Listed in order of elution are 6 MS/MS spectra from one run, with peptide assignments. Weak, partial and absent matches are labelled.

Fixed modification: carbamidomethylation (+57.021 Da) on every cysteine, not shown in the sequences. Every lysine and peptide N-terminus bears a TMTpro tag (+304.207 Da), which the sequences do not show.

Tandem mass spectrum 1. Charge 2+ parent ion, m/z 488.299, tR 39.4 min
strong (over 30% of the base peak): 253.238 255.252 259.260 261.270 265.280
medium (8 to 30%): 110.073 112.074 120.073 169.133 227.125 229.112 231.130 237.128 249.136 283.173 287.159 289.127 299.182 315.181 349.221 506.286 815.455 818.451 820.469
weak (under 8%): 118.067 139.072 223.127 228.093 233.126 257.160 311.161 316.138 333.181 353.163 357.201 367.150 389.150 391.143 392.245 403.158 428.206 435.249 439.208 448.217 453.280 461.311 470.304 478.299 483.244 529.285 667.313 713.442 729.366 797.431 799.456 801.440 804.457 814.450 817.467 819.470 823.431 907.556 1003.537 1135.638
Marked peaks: 257.160 is y2-NH3, 392.245 is b1, 453.280 is y4-NH3, 470.304 is y4, 478.299 is a3, 506.286 is b3
Peptide: SGGVPVR [0.70]

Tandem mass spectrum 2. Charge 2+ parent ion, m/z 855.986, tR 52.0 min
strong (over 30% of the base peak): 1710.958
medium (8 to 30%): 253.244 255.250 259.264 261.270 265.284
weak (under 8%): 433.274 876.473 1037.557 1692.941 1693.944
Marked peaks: 433.274 is b1, 876.473 is b5, 1037.557 is y6, 1710.958 is p
Peptide: QLQSDQQQK [0.90]
Matched intensity: 55%

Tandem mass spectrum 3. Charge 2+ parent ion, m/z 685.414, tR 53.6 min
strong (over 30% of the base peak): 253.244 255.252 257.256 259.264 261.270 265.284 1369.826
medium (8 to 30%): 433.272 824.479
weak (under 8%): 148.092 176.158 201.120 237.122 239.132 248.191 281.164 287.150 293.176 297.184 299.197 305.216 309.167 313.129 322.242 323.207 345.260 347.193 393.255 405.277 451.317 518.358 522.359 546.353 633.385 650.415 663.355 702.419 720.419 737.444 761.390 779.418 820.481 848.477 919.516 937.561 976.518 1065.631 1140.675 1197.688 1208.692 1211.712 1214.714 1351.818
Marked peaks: 305.216 is tag ion, 405.277 is a1, 433.272 is b1, 451.317 is y1, 518.358 is a2, 522.359 is y2, 546.353 is b2, 633.385 is b3, 650.415 is y3, 720.419 is b4, 737.444 is y4, 820.481 is a5, 824.479 is y5, 848.477 is b5, 919.516 is b6, 937.561 is y6, 1369.826 is p
Peptide: QISSQAK [0.90]
Matched intensity: 17% | Source protein: Alpha-galactosidase (Gla, A0A8C2QMJ7) | Location: 304-310

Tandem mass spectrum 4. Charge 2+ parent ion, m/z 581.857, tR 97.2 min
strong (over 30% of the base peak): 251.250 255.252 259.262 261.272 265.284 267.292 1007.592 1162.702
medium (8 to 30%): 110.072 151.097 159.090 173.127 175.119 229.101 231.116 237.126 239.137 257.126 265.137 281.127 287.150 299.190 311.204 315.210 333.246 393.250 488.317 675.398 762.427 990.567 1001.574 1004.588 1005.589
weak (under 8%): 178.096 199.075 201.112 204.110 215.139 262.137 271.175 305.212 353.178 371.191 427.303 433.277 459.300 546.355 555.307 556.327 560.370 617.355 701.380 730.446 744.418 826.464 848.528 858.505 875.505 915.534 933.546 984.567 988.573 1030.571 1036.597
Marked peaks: 175.119 is y1, 271.175 is y2-NH3, 305.212 is tag ion, 433.277 is b1, 488.317 is y4, 546.355 is b2, 617.355 is y5, 675.398 is b3, 730.446 is y6, 744.418 is b4-H2O, 762.427 is b4, 858.505 is b5-NH3, 875.505 is b5, 1162.702 is p
Peptide: QLESLIR [0.90]
Matched intensity: 13%

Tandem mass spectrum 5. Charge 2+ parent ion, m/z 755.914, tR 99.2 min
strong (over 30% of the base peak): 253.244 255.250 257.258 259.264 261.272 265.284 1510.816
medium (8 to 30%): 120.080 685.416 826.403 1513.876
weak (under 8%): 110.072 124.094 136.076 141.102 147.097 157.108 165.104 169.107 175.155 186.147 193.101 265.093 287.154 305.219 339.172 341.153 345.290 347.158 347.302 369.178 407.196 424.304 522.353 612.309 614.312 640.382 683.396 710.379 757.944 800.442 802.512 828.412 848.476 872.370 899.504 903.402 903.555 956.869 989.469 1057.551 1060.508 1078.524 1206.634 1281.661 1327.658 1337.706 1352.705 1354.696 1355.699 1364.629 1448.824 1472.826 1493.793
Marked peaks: 120.080 is imm F, 136.076 is imm Y, 522.353 is y2, 612.309 is b2, 685.416 is y3, 800.442 is y4, 826.403 is b4, 899.504 is y5, 989.469 is b5, 1060.508 is b6, 1510.816 is p
Peptide: FCVDYAK [0.90]
Matched intensity: 21% | Source protein: DNA ligase (Lig3, G3GTU1) | Location: 94-100

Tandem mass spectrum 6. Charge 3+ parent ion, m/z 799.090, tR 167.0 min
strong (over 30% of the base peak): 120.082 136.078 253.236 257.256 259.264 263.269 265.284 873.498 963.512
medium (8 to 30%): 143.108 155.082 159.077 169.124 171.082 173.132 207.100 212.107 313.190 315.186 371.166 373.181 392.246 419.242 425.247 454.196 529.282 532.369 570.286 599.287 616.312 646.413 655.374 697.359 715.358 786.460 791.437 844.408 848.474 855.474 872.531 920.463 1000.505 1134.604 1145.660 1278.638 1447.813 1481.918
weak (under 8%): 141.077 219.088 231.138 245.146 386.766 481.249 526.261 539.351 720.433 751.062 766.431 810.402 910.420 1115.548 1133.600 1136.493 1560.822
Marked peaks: 136.078 is imm Y, 599.287 is y6-NH3, 616.312 is y6, 646.413 is b3, 697.359 is y7-H2O, 844.408 is y8, 848.474 is b5, 963.512 is b6, 1000.505 is y10, 1133.600 is b8
Peptide: LLDMADVAVYGVEVPGTEGR [0.90]
Matched intensity: 19%

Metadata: This one is from Cricetulus griseus. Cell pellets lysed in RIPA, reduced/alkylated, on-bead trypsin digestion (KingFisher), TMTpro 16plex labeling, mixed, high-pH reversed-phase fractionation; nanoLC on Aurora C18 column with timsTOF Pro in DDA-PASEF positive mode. Conditions of this sample: run type: fraction series; strain: CHO-K1 GS; material: cells; extract: tryptic peptides, high pH reversed-phase fraction; fraction: fraction 3. Protease for the digest: trypsin. Analysis was carried out on timsTOF Pro.